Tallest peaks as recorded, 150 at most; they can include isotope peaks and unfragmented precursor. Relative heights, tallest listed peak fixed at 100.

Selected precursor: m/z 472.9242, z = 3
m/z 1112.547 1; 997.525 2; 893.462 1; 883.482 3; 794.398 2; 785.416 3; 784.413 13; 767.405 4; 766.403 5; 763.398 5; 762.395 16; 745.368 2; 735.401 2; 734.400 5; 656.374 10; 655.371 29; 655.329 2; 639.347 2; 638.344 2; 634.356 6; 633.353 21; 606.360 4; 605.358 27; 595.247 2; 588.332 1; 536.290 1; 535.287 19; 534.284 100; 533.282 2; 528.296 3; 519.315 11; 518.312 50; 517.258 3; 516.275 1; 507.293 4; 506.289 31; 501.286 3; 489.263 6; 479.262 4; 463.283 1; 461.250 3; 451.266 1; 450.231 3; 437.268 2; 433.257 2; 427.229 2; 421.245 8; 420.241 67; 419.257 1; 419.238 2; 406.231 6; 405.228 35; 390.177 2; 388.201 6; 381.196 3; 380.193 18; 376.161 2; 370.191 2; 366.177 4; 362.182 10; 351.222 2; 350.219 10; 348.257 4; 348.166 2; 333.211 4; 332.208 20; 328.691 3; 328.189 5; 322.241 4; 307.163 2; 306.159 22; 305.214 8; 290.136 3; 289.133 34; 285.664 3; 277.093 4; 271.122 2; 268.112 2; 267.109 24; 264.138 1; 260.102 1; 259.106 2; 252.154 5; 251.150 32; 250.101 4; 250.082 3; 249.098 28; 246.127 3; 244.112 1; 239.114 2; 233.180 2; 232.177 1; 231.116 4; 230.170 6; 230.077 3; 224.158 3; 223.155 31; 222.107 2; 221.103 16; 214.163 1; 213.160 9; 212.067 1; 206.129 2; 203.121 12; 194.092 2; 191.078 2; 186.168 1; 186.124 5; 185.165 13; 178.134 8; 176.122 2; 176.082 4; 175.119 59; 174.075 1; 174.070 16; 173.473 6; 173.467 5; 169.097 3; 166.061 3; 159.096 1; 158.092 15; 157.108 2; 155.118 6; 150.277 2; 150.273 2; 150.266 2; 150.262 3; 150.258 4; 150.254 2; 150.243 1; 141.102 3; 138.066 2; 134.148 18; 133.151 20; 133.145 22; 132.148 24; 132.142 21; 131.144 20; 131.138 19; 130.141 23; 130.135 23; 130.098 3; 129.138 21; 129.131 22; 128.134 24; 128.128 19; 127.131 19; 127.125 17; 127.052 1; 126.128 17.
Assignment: [iTRAQ8plex]-DNVEHLVMR
Probability correct: 0.99
Modified residues: an iTRAQ 8-plex tag on the N-terminus; Elemental formula: C53[13C]7H101N18[15N]O18S; Intensity explained: 62%; Protein: 26S proteasome regulatory subunit RPN9 (RPN9, Q04062); Residues: 322-330; Protein's organism: Saccharomyces cerevisiae; Order not fixed by the main ion series: none
Peaks accounted for: 175.12 y1 | 306.16 y2 | 405.23 y3 | 518.31 y4 | 655.37 y5 | 328.19 y5(2+) | 784.41 y6 | 883.48 y7 | 997.53 y8 | 420.24 b1 | 534.28 b2 | 633.35 b3 | 762.40 b4 | 450.23 b5(2+) | 157.11 y1-H2O | 158.09 y1-NH3 | 289.13 y2-NH3 | 388.20 y3-NH3 | 501.29 y4-NH3 | 638.34 y5-NH3 | 766.40 y6-H2O | 516.28 b2-H2O | 517.26 b2-NH3 | 745.37 b4-NH3 | 506.29 a2 | 605.36 a3 | 734.40 a4 | 185.17 internal-LV-CO | 203.12 internal-VM-CO | 213.16 internal-LV | 223.16 internal-HL-CO | 231.12 internal-VM | 239.11 internal-EH-CO | 249.10 internal-EH-H2O | 251.15 internal-HL | 267.11 internal-EH | 348.17 internal-VEH-H2O | 350.22 internal-HLV | 362.18 internal-EHL-H2O | 366.18 internal-VEH | 380.19 internal-EHL | 479.26 internal-VEHL | 305.21 cleaved tag | 159.10 y1-NH3 13C | 176.12 y1 13C | 186.17 internal-LV-CO 13C | 214.16 internal-LV 13C | 224.16 internal-HL-CO 13C | 250.10 internal-EH-H2O 13C | 252.15 internal-HL 13C | 268.11 internal-EH 13C | 290.14 y2-NH3 13C | 307.16 y2 13C | 328.69 y5(2+) 13C | 351.22 internal-HLV 13C | 381.20 internal-EHL 13C | 406.23 y3 13C | 421.25 b1 13C | 507.29 a2 13C | 519.32 y4 13C | 535.29 b2 13C | 536.29 b2 13C2 | 606.36 a3 13C | 634.36 b3 13C | 639.35 y5-NH3 13C | 656.37 y5 13C | 735.40 a4 13C | 763.40 b4 13C | 767.41 y6-H2O 13C | 785.42 y6 13C

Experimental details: Source species: Saccharomyces cerevisiae. Digestion was done with trypsin. Fragmented using HCD.